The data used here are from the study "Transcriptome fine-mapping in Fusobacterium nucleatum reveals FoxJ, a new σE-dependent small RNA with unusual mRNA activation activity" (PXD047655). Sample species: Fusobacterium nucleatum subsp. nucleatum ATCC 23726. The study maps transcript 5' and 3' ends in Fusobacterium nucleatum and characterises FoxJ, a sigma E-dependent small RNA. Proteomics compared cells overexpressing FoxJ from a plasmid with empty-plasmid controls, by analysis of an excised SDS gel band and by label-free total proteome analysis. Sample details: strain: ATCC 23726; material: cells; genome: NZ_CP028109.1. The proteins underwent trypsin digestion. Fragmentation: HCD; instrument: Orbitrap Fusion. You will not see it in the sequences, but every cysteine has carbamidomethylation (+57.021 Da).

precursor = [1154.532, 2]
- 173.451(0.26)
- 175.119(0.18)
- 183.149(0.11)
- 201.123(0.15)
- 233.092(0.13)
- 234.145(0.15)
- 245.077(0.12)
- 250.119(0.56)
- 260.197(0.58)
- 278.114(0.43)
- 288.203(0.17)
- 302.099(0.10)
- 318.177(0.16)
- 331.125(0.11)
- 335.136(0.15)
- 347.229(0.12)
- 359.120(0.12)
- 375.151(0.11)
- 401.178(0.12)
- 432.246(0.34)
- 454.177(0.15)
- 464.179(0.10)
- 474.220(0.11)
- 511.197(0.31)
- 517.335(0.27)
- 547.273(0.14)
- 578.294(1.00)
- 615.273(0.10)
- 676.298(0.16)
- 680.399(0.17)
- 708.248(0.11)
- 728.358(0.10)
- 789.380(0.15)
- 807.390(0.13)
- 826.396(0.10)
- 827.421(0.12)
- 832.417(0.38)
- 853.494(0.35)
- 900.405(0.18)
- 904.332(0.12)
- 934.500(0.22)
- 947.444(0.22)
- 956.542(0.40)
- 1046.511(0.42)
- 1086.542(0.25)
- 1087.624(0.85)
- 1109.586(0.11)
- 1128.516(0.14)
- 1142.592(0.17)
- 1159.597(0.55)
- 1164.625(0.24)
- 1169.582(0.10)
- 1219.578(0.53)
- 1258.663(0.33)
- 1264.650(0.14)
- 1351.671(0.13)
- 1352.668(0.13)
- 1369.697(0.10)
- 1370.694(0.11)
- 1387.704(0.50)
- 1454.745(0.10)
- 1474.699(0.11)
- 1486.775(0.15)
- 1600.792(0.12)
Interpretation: NYGEDENVEVIVDREN[Deamidated]GDIK [confident, 98%]
Calculated monoisotopic mass: 2307.0503 Da | Share of listed intensity explained: 39% | Backbone bonds with an ion: 14 of 19 | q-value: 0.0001 | Species: Fusobacterium nucleatum | Observed mass: 2307.049 Da
Fragment assignments:
260.197	y2
250.119	a2
1159.597	y10
1387.704	y12
278.114	b2
1046.511	y9
832.417	y7
432.246	y4
1258.663	y11
947.444	y8
335.136	b3
1486.775	y13
547.273	y5
359.120	DEN internal
904.332	b8-NH3
401.178	DRE internal
708.248	b6
1370.694	y12-H2O M+1
1369.697	y12-H2O
464.179	b4
302.099	GED internal